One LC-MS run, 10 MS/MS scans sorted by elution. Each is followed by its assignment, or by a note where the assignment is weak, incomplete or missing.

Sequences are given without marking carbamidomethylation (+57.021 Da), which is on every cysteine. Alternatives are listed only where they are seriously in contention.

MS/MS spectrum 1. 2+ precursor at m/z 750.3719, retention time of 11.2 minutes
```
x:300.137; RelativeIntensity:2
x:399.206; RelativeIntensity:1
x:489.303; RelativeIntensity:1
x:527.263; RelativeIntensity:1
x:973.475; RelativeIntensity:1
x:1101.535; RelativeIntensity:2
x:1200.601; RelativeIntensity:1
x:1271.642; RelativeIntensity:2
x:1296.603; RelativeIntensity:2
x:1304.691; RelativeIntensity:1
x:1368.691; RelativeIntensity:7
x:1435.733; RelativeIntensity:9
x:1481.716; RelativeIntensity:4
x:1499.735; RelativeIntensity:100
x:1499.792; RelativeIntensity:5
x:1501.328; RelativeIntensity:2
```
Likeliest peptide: MPAVQEM(ox)AHTLAGK
ID confidence: strong
Formula: C63H106N18O20S2
Neutral mass: 1498.729 Da
Fragment annotation:
ion	m/z
y5	489.303
y9	973.475
y10	1101.535
y11	1200.601
y12	1271.642
y13	1368.691
b3	300.137
b4	399.206
b5	527.263
b12	1296.603
y13-CH4SO	1304.691
parent	1499.735

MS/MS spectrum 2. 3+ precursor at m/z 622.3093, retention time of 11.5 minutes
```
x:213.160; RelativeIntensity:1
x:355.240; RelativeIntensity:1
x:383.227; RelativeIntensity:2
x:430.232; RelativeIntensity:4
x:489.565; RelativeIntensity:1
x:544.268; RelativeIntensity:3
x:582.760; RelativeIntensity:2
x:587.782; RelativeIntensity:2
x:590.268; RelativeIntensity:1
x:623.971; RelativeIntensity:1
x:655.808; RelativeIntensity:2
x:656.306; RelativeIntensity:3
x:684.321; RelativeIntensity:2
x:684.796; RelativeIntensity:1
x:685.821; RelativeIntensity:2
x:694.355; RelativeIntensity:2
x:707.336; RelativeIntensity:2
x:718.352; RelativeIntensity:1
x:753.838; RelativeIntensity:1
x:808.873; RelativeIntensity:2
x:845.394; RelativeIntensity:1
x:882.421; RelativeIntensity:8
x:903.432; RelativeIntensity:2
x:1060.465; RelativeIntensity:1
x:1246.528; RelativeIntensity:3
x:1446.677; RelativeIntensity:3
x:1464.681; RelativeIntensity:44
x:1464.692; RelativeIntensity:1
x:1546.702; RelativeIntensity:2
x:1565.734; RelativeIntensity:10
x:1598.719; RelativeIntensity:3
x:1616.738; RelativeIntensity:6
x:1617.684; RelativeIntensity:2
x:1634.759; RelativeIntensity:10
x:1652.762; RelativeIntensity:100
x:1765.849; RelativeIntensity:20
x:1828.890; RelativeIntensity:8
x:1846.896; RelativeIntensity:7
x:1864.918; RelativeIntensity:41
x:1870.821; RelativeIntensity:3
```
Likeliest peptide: VISTPGHLTDHYNPADK
ID confidence: very strong
Formula: C82H125N23O27
Neutral mass: 1863.906 Da
Fragment annotation:
ion	m/z
y4	430.232
y5	544.268
y6	707.336
y9	1060.465
y11++	655.808
y12++	684.321
y13	1464.681
y14	1565.734
y15	1652.762
y16	1765.849
b2	213.160
b13++	718.352
y13-H2O	1446.677
y15-H2O	1634.759
b4-H2O	383.227
parent	1864.918
y11++ isotope	656.306

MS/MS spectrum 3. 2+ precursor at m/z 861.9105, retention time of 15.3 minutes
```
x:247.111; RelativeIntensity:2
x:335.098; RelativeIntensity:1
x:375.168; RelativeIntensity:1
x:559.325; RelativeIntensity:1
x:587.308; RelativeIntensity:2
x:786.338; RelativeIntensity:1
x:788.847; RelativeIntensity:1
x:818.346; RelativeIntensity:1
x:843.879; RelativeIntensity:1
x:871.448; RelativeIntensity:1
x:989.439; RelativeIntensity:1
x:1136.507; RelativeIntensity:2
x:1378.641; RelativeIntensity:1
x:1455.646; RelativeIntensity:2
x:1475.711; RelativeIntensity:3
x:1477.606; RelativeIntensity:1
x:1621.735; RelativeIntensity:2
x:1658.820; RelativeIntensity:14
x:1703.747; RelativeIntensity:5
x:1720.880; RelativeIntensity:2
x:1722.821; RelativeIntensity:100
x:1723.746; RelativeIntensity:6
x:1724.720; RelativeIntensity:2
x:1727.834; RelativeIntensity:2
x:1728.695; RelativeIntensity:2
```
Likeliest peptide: VM(ox)VQIFHDGNEVYR
ID confidence: strong
Formula: C76H115N21O23S
Neutral mass: 1721.806 Da
Fragment annotation:
ion	m/z
y8	989.439
y9	1136.507
b2	247.111
b7	871.448
parent	1722.821

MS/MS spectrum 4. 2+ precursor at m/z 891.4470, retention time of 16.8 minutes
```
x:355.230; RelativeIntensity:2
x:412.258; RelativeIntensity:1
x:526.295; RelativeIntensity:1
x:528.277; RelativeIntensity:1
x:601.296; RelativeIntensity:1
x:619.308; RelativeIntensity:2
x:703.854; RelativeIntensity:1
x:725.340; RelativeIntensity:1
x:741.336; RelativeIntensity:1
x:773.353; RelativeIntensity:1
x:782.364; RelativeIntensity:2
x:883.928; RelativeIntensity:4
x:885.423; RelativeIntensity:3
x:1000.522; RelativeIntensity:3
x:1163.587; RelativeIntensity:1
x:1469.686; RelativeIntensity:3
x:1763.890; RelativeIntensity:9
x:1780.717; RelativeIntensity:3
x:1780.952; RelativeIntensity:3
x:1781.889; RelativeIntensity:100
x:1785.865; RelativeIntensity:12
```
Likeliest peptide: EVFKDYPEAVENTLK
ID confidence: weak
Neutral mass: 1780.879 Da
Fragment annotation:
ion	m/z
y9	1000.522
y10	1163.587
y12++	703.854
b5	619.308
b6	782.364
b5-H2O	601.296
parent	1781.889

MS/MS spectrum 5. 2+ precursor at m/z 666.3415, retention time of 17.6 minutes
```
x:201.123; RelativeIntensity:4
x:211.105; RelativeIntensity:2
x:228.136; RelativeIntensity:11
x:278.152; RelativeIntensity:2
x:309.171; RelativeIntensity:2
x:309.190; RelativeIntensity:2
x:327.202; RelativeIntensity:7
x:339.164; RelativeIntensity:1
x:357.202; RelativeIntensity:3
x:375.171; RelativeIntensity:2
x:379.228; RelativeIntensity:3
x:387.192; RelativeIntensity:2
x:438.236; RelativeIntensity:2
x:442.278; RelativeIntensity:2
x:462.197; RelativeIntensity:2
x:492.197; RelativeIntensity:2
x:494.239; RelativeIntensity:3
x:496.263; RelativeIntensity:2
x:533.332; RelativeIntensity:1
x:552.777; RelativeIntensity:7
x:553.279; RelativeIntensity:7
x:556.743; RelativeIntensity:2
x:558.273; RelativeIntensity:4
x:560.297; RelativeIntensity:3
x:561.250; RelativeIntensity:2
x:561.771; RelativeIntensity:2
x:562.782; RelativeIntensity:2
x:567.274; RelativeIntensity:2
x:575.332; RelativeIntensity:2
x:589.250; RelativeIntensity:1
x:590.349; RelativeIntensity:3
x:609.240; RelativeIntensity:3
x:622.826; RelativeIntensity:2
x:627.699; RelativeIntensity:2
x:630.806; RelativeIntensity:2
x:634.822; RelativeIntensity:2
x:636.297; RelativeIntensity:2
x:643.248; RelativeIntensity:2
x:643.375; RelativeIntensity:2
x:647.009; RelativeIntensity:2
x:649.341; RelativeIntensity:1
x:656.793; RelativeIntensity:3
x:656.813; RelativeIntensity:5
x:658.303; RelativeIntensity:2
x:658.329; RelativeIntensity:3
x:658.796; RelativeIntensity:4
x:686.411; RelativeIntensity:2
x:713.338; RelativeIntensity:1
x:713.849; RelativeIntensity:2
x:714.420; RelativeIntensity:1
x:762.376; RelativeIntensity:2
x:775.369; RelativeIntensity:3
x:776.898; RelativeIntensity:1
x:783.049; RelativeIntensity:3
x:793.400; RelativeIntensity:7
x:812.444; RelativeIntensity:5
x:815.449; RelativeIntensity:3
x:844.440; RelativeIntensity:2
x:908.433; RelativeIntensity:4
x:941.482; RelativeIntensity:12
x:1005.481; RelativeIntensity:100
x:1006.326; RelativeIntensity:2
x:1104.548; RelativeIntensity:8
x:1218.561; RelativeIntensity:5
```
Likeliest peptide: LNVPDGM(ox)GIIMR
ID confidence: weak
Close rivals: LNVPDGMGIIM(ox)R (very weak)
Neutral mass: 1330.668 Da
Fragment annotation (top candidate):
ion	m/z
y7	793.400
y8	908.433
y9	1005.481
y10	1104.548
y10++	552.777
b2	228.136
b3	327.202
y9-CH4SO	941.482
y9-H2O++	494.239
b2-NH3	211.105
b3-H2O	309.190
int(GM(ox)GI)	375.171
y10++ isotope	553.279

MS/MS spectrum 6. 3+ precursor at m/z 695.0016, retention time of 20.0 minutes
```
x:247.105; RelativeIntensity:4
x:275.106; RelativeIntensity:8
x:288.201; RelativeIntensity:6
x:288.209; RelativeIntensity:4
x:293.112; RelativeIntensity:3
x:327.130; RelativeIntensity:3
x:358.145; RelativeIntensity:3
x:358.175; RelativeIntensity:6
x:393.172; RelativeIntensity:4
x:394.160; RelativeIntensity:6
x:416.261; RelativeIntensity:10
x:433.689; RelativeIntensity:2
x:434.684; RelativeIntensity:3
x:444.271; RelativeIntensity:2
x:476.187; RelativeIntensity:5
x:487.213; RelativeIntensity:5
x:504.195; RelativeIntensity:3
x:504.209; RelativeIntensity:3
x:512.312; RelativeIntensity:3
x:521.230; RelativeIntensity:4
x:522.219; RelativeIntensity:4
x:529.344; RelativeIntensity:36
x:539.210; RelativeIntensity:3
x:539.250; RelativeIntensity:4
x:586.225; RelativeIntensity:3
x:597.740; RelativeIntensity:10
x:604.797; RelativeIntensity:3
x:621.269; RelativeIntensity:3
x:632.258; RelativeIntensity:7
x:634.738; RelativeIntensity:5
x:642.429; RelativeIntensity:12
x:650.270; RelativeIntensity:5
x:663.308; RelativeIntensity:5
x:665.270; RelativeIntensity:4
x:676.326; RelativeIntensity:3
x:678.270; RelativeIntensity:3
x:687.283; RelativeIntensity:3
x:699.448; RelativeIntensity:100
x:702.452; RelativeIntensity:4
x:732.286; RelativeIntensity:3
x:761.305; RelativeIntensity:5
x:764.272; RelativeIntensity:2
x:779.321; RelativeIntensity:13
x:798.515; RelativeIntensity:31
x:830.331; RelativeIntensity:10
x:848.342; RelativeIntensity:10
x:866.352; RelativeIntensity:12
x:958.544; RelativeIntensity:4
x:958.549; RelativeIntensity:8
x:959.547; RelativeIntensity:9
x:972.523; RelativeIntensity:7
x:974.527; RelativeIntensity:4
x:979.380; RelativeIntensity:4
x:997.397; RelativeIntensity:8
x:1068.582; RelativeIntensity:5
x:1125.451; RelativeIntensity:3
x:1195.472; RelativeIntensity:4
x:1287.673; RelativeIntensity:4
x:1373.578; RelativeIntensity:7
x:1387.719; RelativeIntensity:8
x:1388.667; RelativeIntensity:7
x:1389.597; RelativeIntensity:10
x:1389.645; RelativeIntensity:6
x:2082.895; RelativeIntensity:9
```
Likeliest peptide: EYTQQESMQCVGILQLR
ID confidence: very strong
Formula: C87H143N25O30S2
Neutral mass: 2081.983 Da
Fragment annotation:
ion	m/z
y2	288.201
y3	416.261
y4	529.344
y5	642.429
y6	699.448
y7	798.515
y8	958.549
b2	293.112
b3	394.160
b4	522.219
b5	650.270
b6	779.321
b7	866.352
b8	997.397
b9	1125.451
b2-H2O	275.106
b4-H2O	504.209
b6-H2O	761.305
b7-H2O	848.342
b8-H2O	979.380
int(TQQE)	487.213
y8 isotope	959.547

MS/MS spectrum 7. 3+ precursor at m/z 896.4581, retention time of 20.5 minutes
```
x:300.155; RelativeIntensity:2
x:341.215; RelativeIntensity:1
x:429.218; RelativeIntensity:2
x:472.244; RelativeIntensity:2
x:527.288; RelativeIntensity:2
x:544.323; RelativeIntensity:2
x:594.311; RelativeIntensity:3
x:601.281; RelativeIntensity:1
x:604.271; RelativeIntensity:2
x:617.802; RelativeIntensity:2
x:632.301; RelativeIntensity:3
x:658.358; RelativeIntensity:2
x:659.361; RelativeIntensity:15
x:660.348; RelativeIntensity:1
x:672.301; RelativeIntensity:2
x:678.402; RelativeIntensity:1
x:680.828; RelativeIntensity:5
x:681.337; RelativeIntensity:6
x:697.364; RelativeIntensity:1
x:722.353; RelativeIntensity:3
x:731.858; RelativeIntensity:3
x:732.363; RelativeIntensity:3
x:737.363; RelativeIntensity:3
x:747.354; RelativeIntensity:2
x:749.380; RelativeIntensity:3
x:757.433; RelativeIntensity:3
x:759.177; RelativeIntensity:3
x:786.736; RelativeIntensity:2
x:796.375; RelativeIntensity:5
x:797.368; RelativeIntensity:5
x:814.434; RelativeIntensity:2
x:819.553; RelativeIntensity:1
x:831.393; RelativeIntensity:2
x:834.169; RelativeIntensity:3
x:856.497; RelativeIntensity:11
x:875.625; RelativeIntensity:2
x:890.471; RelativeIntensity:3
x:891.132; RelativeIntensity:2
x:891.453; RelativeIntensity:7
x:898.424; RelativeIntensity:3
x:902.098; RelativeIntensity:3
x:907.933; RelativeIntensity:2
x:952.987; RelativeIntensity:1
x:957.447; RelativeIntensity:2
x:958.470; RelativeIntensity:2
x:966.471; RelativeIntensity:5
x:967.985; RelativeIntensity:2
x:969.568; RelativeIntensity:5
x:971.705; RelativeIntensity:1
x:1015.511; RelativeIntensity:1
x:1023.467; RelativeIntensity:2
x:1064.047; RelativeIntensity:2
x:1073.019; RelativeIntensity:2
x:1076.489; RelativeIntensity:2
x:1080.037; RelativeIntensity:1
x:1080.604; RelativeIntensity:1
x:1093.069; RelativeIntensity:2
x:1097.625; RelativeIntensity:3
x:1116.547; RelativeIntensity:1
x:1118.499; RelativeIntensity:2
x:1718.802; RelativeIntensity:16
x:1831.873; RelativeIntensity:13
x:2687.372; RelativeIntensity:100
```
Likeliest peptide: (pyro)-QAEQGKHDAIVAETEQLVVNNAALR
ID confidence: strong
Formula: C114H187N35O40
Neutral mass: 2686.352 Da
Fragment annotation:
ion	m/z
y5	544.323
y6	658.358
y7	757.433
y8	856.497
y9	969.568
y10	1097.625
b13++	680.828
b16	1718.802
b17	1831.873
b19++	1015.511
y5-NH3	527.288
y10-NH3	1080.604
b14-H2O++	722.353
b17-NH3++	907.933
b18-NH3++	957.447
parent-H2O+++	890.471
parent	2687.372
int(DAI)	300.155
int(QLV)	341.215

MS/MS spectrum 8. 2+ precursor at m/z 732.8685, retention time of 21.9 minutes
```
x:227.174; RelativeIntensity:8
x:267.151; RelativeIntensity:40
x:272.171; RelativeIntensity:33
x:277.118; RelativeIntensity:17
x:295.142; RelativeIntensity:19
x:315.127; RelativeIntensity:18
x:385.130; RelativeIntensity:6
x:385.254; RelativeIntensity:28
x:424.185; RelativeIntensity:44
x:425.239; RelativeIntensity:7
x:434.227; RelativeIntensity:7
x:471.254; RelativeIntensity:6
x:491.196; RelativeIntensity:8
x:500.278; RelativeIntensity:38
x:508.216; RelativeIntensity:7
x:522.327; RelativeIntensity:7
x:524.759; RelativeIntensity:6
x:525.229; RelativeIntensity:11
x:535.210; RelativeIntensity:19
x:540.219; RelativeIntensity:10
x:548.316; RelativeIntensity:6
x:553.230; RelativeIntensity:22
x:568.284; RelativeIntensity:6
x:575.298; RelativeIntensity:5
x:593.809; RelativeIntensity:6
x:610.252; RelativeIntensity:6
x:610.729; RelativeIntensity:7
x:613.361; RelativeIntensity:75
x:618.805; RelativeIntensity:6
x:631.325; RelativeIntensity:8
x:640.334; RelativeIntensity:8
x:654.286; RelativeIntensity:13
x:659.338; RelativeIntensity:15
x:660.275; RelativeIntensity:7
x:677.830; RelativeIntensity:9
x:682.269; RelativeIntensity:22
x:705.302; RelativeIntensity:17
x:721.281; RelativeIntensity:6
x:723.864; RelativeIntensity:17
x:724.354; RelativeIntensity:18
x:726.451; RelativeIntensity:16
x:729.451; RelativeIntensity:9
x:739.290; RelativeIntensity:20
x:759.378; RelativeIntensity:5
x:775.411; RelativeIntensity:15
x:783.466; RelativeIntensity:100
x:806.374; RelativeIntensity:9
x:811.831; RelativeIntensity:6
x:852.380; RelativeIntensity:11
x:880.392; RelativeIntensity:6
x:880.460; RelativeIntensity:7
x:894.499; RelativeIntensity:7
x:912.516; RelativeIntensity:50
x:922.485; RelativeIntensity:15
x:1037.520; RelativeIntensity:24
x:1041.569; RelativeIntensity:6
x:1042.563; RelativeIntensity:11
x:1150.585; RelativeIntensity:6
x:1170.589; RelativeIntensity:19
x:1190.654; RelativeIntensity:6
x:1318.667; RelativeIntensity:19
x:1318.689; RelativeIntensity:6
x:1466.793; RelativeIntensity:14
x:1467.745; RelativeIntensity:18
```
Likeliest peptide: FFEEEGILDIPR
ID confidence: very strong
Formula: C68H101N15O21
Neutral mass: 1463.722 Da
Fragment annotation:
ion	m/z
y2	272.171
y3	385.254
y4	500.278
y5	613.361
y6	726.451
y7	783.466
y8	912.516
y9	1041.569
y10	1170.589
y11++	659.338
b2	295.142
b3	424.185
b4	553.230
b5	682.269
b6	739.290
b7	852.380
y8-H2O	894.499
b4-H2O	535.210
b6-H2O	721.281
a2	267.151
a4	525.229
parent-H2O++	723.864
parent-NH3++	724.354
int(IL)	227.174
int(FE)	277.118

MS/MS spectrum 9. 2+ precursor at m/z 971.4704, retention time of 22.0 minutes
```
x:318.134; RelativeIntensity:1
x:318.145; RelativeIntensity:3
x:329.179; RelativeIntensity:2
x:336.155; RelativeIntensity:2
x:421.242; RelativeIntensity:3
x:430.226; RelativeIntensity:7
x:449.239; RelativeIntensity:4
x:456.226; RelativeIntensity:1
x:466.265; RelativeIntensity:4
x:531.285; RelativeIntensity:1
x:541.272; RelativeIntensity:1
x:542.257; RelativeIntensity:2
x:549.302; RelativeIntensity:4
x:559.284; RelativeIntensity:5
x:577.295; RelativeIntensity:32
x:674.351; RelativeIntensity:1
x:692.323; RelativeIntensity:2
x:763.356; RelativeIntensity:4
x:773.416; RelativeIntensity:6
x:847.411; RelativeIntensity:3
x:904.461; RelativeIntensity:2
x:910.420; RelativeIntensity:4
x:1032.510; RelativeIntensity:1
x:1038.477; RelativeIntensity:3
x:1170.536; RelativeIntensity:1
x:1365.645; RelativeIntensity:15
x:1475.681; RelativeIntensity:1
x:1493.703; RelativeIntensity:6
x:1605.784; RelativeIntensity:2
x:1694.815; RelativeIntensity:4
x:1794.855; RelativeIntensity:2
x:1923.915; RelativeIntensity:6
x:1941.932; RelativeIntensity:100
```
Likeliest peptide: FTSLQPVMQFADSDSLR
ID confidence: very strong
Formula: C85H132N22O28S
Neutral mass: 1940.926 Da
Fragment annotation:
ion	m/z
y6	692.323
y7	763.356
y8	910.420
y9	1038.477
y13	1493.703
y15++	847.411
y16	1794.855
b3	336.155
b4	449.239
b5	577.295
b6	674.351
b7	773.416
b8	904.461
b9	1032.510
b12	1365.645
y13-H2O	1475.681
b3-H2O	318.145
b5-H2O	559.284
a4	421.242
a5	549.302
parent	1941.932
int(SLQ)	329.179
int(TSLQ)	430.226
int(QPVM)	456.226

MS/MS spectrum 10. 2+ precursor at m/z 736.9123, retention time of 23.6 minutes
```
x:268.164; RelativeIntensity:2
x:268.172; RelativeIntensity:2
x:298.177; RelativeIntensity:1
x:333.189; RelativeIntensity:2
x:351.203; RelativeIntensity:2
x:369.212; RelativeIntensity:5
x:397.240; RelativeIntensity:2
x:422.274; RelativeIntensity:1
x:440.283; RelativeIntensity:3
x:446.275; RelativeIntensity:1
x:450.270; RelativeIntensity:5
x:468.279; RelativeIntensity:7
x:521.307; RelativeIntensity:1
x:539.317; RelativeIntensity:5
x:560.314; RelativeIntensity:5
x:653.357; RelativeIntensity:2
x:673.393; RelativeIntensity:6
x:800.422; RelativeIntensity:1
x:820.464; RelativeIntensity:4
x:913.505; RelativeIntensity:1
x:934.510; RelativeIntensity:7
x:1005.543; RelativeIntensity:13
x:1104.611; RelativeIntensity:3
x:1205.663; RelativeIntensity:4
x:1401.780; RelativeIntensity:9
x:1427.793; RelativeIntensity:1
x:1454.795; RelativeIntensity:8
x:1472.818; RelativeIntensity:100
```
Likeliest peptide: APVTVANFLNLASR
ID confidence: very strong
Formula: C66H109N19O19
Neutral mass: 1471.810 Da
Fragment annotation:
ion	m/z
y3	333.189
y4	446.275
y5	560.314
y6	673.393
y7	820.464
y8	934.510
y9	1005.543
y10	1104.611
y11	1205.663
y13	1401.780
b3	268.164
b4	369.212
b5	468.279
b6	539.317
b7	653.357
b8	800.422
b9	913.505
b4-H2O	351.203
b5-H2O	450.270
b6-H2O	521.307
a5	440.283
parent	1472.818
int(PVT)	298.177
int(PVTV)	397.240

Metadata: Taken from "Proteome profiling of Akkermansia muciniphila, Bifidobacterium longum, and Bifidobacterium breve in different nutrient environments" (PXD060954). The biological source of the sample is Akkermansia muciniphila ATCC BAA-835. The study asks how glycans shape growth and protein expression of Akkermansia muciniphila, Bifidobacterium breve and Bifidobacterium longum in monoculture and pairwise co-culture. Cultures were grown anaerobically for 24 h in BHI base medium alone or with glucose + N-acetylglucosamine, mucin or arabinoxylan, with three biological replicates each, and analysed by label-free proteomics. Conditions of this sample: strain: ATCC BAA-835; treatment: monoculture; medium: BHI base medium; material: cell pellet; time: 24 h. The protease used was trypsin. Tandem mass spectra were obtained on timsTOF Pro.